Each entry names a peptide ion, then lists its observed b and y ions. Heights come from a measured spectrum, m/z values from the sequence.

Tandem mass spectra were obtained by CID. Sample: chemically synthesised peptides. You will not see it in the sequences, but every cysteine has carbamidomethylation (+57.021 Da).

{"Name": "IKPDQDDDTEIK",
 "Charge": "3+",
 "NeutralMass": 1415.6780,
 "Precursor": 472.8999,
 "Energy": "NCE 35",
 "msms": {"147.113": [1, "y1"], "227.637": [4, "b4(2+)"], "242.186": [23, "b2"], "260.197": [11, "y2"], "291.666": [3, "b5(2+)"], "349.179": [10, "b6(2+)"], "360.674": [2, "y6(2+)"], "389.239": [4, "y3"], "406.693": [7, "b7(2+)"], "418.188": [2, "y7(2+)"], "454.266": [6, "b4"], "464.206": [16, "b8(2+)"], "490.287": [7, "y4"], "579.251": [22, "b10(2+)"], "582.325": [3, "b5"], "588.257": [100, "y10(2+)"], "605.314": [11, "y5"], "635.794": [2, "b11(2+)"], "652.304": [16, "y11(2+)"], "697.352": [2, "b6"], "720.341": [11, "y6"], "835.368": [8, "y7"]}}

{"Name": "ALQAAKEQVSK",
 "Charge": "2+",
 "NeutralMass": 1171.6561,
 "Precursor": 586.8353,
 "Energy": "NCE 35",
 "msms": {"185.128": [8, "b2"], "234.145": [26, "y2"], "313.187": [24, "b3"], "333.213": [12, "y3"], "356.703": [2, "b7(2+)"], "384.224": [18, "b4"], "420.732": [2, "b8(2+)"], "430.745": [6, "y8(2+)"], "455.261": [18, "b5"], "461.272": [20, "y4"], "494.775": [84, "y9(2+)"], "513.783": [2, "b10(2+)"], "551.317": [32, "y10(2+)"], "590.314": [22, "y5"], "712.399": [16, "b7"], "718.409": [54, "y6"], "789.446": [70, "y7"], "840.457": [14, "b8"], "860.484": [100, "y8"], "939.526": [30, "b9"], "988.542": [22, "y9"], "1026.558": [14, "b10"]}}

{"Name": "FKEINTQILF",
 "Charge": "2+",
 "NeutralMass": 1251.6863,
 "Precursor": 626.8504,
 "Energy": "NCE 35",
 "msms": {"276.171": [19, "b2"], "279.170": [38, "y2"], "392.254": [8, "y3"], "405.213": [6, "b3"], "431.227": [2, "b7(2+)"], "487.769": [31, "b8(2+)"], "518.297": [37, "b4"], "520.313": [12, "y4"], "544.311": [85, "b9(2+)"], "553.316": [7, "y9(2+)"], "632.340": [5, "b5"], "733.388": [14, "b6"], "735.404": [18, "y6"], "848.488": [3, "y7"], "861.446": [27, "b7"], "974.531": [100, "b8"], "977.530": [12, "y8"], "1087.615": [45, "b9"]}}

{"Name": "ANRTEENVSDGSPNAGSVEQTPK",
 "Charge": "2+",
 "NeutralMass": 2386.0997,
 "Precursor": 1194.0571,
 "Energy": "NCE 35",
 "msms": {"473.272": [3, "y4"], "572.279": [2, "b5"], "602.314": [4, "y5"], "701.383": [12, "y6"], "736.324": [1, "b14(2+)"], "737.344": [3, "y15(2+)"], "788.415": [3, "y7"], "815.364": [3, "b7"], "845.436": [5, "y8"], "914.433": [13, "b8"], "916.473": [5, "y9"], "972.943": [1, "y19(2+)"], "1001.465": [6, "b9"], "1023.467": [2, "y20(2+)"], "1030.516": [2, "y10"], "1072.478": [1, "b21(2+)"], "1101.517": [6, "y21(2+)"], "1116.492": [100, "b10"], "1127.569": [27, "y11"], "1158.539": [5, "y22(2+)"], "1173.513": [4, "b11"], "1214.601": [3, "y12"], "1260.545": [15, "b12"], "1271.623": [80, "y13"], "1357.598": [1, "b13"], "1386.650": [3, "y14"], "1471.641": [4, "b14"], "1473.682": [9, "y15"], "1542.678": [9, "b15"], "1572.750": [2, "y16"], "1599.699": [3, "b16"], "1686.731": [8, "b17"], "1785.800": [10, "b18"], "1815.836": [1, "y18"], "1914.842": [10, "b19"]}}

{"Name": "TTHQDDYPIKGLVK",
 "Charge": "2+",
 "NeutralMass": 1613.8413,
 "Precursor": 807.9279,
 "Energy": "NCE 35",
 "msms": {"246.181": [1, "y2"], "340.162": [5, "b3"], "359.265": [2, "y3"], "416.287": [12, "y4"], "468.220": [5, "b4"], "544.382": [8, "y5"], "583.247": [10, "b5"], "628.799": [2, "b11(2+)"], "638.351": [6, "y11(2+)"], "657.466": [2, "y6"], "685.341": [9, "b12(2+)"], "698.274": [40, "b6"], "706.880": [100, "y12(2+)"], "734.875": [18, "b13(2+)"], "754.519": [29, "y7"], "757.404": [9, "y13(2+)"], "861.337": [29, "b7"], "917.582": [40, "y8"], "958.390": [2, "b8"], "1032.609": [18, "y9"], "1071.474": [14, "b9"], "1147.636": [26, "y10"], "1199.569": [6, "b10"], "1256.591": [1, "b11"], "1275.694": [17, "y11"], "1369.675": [6, "b12"], "1412.753": [2, "y12"], "1468.743": [4, "b13"]}}

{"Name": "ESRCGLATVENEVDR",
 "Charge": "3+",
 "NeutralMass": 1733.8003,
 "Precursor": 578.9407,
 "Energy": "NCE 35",
 "msms": {"175.119": [1, "y1"], "290.146": [13, "y2"], "316.654": [5, "y5(2+)"], "352.163": [3, "b6(2+)"], "373.183": [4, "b3"], "381.175": [6, "y6(2+)"], "387.682": [10, "b7(2+)"], "389.214": [22, "y3"], "430.709": [15, "y7(2+)"], "438.206": [23, "b8(2+)"], "481.233": [25, "y8(2+)"], "487.740": [34, "b9(2+)"], "516.751": [8, "y9(2+)"], "518.257": [15, "y4"], "533.214": [5, "b4"], "552.261": [44, "b10(2+)"], "573.293": [51, "y10(2+)"], "590.235": [1, "b5"], "601.804": [3, "y11(2+)"], "609.283": [8, "b11(2+)"], "632.300": [37, "y5"], "673.804": [24, "b12(2+)"], "681.820": [3, "y12(2+)"], "703.319": [8, "b6"], "723.338": [13, "b13(2+)"], "759.870": [4, "y13(2+)"], "761.342": [100, "y6"], "774.356": [16, "b7"], "780.852": [5, "b14(2+)"], "803.386": [4, "y14(2+)"], "860.411": [15, "y7"], "875.404": [9, "b8"], "961.458": [9, "y8"], "974.472": [4, "b9"], "1032.496": [1, "y9"], "1103.515": [3, "b10"]}}

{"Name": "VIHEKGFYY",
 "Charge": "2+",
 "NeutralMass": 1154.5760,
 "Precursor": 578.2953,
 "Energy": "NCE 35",
 "msms": {"182.081": [2, "y1"], "213.160": [2, "b2"], "332.692": [2, "b6(2+)"], "345.145": [6, "y2"], "350.219": [7, "b3"], "472.219": [100, "y7(2+)"], "479.261": [4, "b4"], "487.758": [31, "b8(2+)"], "528.761": [7, "y8(2+)"], "607.356": [2, "b5"], "677.329": [3, "y5"], "806.372": [10, "y6"], "811.446": [7, "b7"], "943.431": [14, "y7"], "974.509": [8, "b8"]}}

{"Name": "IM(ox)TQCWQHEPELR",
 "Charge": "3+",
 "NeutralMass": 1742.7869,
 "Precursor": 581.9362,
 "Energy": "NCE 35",
 "msms": {"261.127": [6, "b2"], "288.203": [11, "y2"], "390.704": [3, "y6(2+)"], "514.298": [9, "y4"], "547.773": [2, "y8(2+)"], "551.234": [2, "b8(2+)"], "615.755": [4, "b9(2+)"], "627.788": [7, "y9(2+)"], "643.341": [3, "y5"], "650.264": [1, "b5"], "691.817": [6, "y10(2+)"], "728.803": [8, "b11(2+)"], "742.341": [100, "y11(2+)"], "780.400": [4, "y6"], "815.859": [19, "y12(2+)"], "964.402": [1, "b7"]}}

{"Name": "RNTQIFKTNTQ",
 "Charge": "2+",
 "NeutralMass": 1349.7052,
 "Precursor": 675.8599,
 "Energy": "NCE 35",
 "msms": {"248.124": [11, "y2"], "271.151": [2, "b2"], "362.167": [3, "y3"], "372.199": [5, "b3"], "444.756": [25, "b7(2+)"], "463.215": [9, "y4"], "490.264": [2, "y8(2+)"], "495.280": [9, "b8(2+)"], "500.258": [22, "b4"], "540.788": [3, "y9(2+)"], "552.301": [18, "b9(2+)"], "591.310": [28, "y5"], "597.809": [6, "y10(2+)"], "602.825": [18, "b10(2+)"], "613.342": [85, "b5"], "738.378": [31, "y6"], "760.410": [94, "b6"], "851.462": [6, "y7"], "888.505": [100, "b7"], "979.521": [2, "y8"], "989.553": [26, "b8"], "1103.596": [14, "b9"], "1194.611": [3, "y10"], "1204.643": [3, "b10"]}}

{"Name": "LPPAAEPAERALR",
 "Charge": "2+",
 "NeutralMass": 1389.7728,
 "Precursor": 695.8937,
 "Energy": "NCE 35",
 "msms": {"288.203": [2, "y2"], "359.240": [6, "y3"], "379.234": [4, "b4"], "406.741": [16, "y7(2+)"], "450.271": [59, "b5"], "506.780": [2, "y9(2+)"], "515.341": [14, "y4"], "516.777": [6, "b10(2+)"], "542.299": [2, "y10(2+)"], "552.296": [4, "b11(2+)"], "579.314": [22, "b6"], "590.825": [69, "y11(2+)"], "608.838": [6, "b12(2+)"], "639.352": [100, "y12(2+)"], "644.384": [4, "y5"], "676.366": [6, "b7"], "715.421": [4, "y6"], "812.474": [49, "y7"], "876.446": [8, "b9"], "941.516": [6, "y8"], "1012.553": [6, "y9"], "1032.547": [4, "b10"], "1083.591": [12, "y10"], "1103.584": [4, "b11"], "1180.643": [27, "y11"], "1216.668": [27, "b12"]}}

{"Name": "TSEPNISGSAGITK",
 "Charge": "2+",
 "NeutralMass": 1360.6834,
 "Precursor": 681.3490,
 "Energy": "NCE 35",
 "msms": {"248.160": [6, "y2"], "318.130": [9, "b3"], "418.266": [6, "y4"], "489.303": [3, "y5"], "522.788": [83, "y11(2+)"], "529.225": [2, "b5"], "576.335": [4, "y6"], "587.309": [21, "y12(2+)"], "630.825": [2, "y13(2+)"], "633.357": [19, "y7"], "642.309": [21, "b6"], "720.389": [61, "y8"], "729.341": [5, "b7"], "786.363": [1, "b8"], "833.473": [7, "y9"], "873.395": [2, "b9"], "944.432": [3, "b10"], "947.516": [3, "y10"], "1001.453": [1, "b11"], "1044.568": [100, "y11"], "1114.537": [9, "b12"], "1173.611": [5, "y12"], "1215.585": [4, "b13"]}}

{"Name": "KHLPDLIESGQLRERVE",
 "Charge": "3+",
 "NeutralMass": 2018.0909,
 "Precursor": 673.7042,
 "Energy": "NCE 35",
 "msms": {"266.161": [1, "b2"], "379.245": [4, "b3"], "537.289": [4, "y9(2+)"], "591.325": [2, "b5"], "609.828": [1, "b11(2+)"], "658.352": [2, "y11(2+)"], "714.894": [10, "y12(2+)"], "772.407": [2, "y13(2+)"], "808.941": [1, "b14(2+)"], "820.934": [100, "y14(2+)"], "877.476": [43, "y15(2+)"], "936.526": [4, "b16(2+)"], "946.536": [26, "b8"]}}